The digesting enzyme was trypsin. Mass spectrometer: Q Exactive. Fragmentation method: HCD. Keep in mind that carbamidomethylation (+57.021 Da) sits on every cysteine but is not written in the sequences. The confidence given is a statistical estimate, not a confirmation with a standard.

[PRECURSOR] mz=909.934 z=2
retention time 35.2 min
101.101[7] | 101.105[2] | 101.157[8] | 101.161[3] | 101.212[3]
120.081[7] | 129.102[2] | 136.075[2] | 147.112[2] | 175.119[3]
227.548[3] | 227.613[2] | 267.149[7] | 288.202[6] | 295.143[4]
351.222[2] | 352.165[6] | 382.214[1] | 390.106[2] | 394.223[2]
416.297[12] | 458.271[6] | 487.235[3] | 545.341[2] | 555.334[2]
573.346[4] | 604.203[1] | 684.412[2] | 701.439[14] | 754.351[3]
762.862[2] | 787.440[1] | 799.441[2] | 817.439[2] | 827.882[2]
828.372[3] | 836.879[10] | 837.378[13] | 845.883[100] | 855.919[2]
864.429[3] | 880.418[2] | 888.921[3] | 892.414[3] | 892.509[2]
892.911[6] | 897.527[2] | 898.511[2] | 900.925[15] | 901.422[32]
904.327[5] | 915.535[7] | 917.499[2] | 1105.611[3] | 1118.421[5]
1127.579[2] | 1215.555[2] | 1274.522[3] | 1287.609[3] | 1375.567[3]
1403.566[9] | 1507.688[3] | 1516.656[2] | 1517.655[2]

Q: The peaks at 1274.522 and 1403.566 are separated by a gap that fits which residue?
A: gap=129.044; residue=glutamate (E); residue mass=129.043

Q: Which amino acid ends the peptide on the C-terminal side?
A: The residue is lysine (K).

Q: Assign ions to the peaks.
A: imm F 120.081; y1-H2O 129.102; imm Y 136.075; y1 147.112; a2 267.149; b2 295.143; b3 352.165; internal CND 390.106; y3 416.297; y7 2+ 458.271; y4 545.341; internal RELR 555.334; y5-NH3 684.412; y5 701.439; y12-NH3 2+ 754.351; y12 2+ 762.862; y6-NH3 799.441; b13-NH3 2+ 828.372; b13 2+ 836.879; b13 2+ isotope 837.378; y7-H2O 897.527; y7-NH3 898.511; parent-H2O 2+ 900.925; parent-NH3 2+ 901.422; b7 904.327; y7 915.535; b9 1118.421; y9-NH3 1127.579; b10 1274.522; y10-NH3 1287.609; a11 1375.567; b11 1403.566; y12-NH3 1507.688; b12 1516.656; b12 isotope 1517.655

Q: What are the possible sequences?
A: FFGYCNDVDRELRK
Match probability: 0.99

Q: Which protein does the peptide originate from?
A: COX assembly mitochondrial protein 2 homolog (CMC2, Q9NRP2), residues 33 to 46.

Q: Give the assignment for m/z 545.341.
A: m/z 545.341 is labelled y4, which refers to the last 4 residues (ELRK), charge 1+.